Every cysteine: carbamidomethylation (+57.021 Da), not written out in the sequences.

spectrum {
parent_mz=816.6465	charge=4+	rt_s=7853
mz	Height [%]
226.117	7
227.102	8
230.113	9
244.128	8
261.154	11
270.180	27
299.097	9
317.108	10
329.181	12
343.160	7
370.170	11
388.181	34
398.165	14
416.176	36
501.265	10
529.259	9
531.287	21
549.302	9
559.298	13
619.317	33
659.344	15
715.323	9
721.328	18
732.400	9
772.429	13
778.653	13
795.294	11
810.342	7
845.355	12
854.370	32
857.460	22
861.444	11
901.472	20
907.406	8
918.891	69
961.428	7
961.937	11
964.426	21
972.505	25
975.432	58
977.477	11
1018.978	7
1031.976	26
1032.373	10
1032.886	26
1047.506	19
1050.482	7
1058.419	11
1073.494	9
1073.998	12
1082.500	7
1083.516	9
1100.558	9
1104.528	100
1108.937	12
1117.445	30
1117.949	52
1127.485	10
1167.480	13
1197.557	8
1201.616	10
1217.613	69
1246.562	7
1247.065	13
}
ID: RQMENADAERDIYDELLTQAEIQGNVNK
Assignment confidence: highly likely, 90%
Next best: none close
Mass error: +1.4 ppm
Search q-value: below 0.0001
Annotation: 261.154 y_2, 531.287 y_5, 659.344 y_6, 772.429 y_7, 901.472 y_8, 972.505 y_9, 1100.558 y_10, 1201.616 y_11, 845.355 b_7, 715.323 b_12^2, 854.370 b_14^2, 918.891 b_15^2, 975.432 b_16^2, 1031.976 b_17^2, 1082.500 b_18^2, 1246.562 b_21^2, 244.128 y_2-NH3, 1073.494 b_18-H2O^2, 1073.998 b_18-H2O^2+i, 1247.065 b_21^2+i

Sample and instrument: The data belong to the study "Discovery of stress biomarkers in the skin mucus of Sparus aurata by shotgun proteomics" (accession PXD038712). The specimen is from Sparus aurata. The sample: material: skin mucus; treatment: hypoxia. Digestion was done with trypsin. Which instrument? Q Exactive.